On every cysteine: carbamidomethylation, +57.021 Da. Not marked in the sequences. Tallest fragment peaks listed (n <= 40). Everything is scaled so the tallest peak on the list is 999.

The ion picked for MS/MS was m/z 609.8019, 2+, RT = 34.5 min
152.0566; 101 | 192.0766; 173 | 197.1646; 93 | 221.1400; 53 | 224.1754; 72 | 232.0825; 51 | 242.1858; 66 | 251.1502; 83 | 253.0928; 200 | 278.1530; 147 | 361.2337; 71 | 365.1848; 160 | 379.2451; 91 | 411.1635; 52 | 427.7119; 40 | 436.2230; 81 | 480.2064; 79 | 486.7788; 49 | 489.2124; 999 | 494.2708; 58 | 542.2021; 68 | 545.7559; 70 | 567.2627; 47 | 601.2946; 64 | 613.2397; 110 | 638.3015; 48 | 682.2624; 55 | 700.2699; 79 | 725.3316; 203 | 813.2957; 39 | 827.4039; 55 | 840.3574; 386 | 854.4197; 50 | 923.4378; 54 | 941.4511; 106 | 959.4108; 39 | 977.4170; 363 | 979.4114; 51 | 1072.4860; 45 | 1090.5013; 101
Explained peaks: 278.1530 (y2) | 365.1848 (y3) | 436.2230 (y4) | 567.2627 (y5) | 638.3015 (y6) | 725.3316 (y7) | 840.3574 (y8) | 977.4170 (y9) | 489.2124 (y9++) | 1090.5013 (y10) | 545.7559 (y10++) | 242.1858 (b2) | 379.2451 (b3) | 494.2708 (b4) | 854.4197 (b8) | 427.7119 (b8++) | 941.4511 (b9) | 1072.4860 (b10) | 959.4108 (y9-H2O) | 480.2064 (y9-H2O++) | 224.1754 (b2-H2O) | 361.2337 (b3-H2O) | 923.4378 (b9-H2O) | 601.2946 (parent-NH3++) | 251.1502 (IH internal) | 253.0928 (HD internal) | 411.1635 (HDSA internal)
Match: KIHDSAMASMK, firm
PTMs: none | Calculated mass: 1217.5897 Da | Mass error: -0.3 ppm | Explained intensity: 79% | Cleavages seen: 10 of 10 | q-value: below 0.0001 | Protein: Bacterial extracellular solute-binding protein, family 7 (SPO2573, Q5LQB9) | Location: 329-339 | Taxon: Ruegeria pomeroyi

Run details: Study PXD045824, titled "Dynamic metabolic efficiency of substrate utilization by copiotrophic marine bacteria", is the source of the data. Species in the dataset: Alteromonas macleodii and Ruegeria pomeroyi DSS-3. Conditions of this sample: strain: DSS-3; material: cells; medium: glucose + acetate. Proteolysis: trypsin. The instrument in this experiment was Orbitrap Fusion.